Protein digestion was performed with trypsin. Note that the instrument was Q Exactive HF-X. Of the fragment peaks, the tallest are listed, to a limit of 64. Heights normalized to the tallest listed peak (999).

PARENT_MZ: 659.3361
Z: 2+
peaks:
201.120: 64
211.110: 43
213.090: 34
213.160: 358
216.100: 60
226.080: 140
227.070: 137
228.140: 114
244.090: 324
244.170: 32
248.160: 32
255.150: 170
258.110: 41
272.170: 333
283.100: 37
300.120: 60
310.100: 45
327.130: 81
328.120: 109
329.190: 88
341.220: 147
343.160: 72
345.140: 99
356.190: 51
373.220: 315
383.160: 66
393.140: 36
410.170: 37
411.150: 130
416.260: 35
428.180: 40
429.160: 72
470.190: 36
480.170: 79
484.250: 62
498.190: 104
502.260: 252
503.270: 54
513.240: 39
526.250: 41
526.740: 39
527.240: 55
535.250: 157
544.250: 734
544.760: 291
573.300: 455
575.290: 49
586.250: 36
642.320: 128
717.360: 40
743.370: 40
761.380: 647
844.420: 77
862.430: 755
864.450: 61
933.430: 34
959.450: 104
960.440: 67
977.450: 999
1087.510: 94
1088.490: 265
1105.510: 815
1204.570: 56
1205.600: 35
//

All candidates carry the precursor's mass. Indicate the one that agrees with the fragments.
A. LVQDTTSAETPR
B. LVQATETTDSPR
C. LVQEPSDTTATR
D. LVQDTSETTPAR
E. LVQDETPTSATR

A
b and y ions matched to peaks: 11 for A, 7 for B, 5 for C, 7 for D and 6 for E.

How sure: confident, 99%
Peaks accounted for: 272.170 [y2], 373.220 [y3], 502.260 [y4], 573.300 [y5], 761.380 [y7], 862.430 [y8], 977.450 [y9], 1105.510 [y10], 1204.570 [y11], 213.160 [b2], 341.220 [b3], 255.150 [y2-NH3], 356.190 [y3-NH3], 484.250 [y4-H2O], 642.320 [y6-H2O], 743.370 [y7-H2O], 844.420 [y8-H2O], 959.450 [y9-H2O], 960.440 [y9-NH3], 1087.510 [y10-H2O], 1088.490 [y10-NH3], 544.250 [y10-H2O^2], 327.130 [int QDT-H2O], 343.160 [int VQD], 345.140 [int QDT]